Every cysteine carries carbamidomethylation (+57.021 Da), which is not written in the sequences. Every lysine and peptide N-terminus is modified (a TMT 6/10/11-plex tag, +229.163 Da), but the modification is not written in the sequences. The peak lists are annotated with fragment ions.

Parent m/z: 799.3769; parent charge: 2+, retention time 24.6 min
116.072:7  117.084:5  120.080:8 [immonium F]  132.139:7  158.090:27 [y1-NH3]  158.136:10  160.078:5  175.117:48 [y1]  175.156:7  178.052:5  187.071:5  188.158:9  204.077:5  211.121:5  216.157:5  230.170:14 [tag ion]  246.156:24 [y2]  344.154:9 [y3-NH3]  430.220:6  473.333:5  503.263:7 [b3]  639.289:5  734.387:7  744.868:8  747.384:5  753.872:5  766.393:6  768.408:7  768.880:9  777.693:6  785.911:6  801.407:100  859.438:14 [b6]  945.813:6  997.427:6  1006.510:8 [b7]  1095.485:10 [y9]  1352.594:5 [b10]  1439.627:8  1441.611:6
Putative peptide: ASDVEQFCADAR
Probability: 80%
Alternatives: something else [20%]

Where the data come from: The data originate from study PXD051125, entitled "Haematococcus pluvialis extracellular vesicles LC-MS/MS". Sample conditions: organism: Haematococcus pluvialis; material: extracellular vesicles from culture medium; treatment: high light (350 µmol/m2/s) and sodium acetate (45 mM) stress; extract: exosome protein extraction kit, tryptic peptides; method: TMT labelling, HPLC fractionation, LC-MS/MS. Cleavage enzyme: trypsin.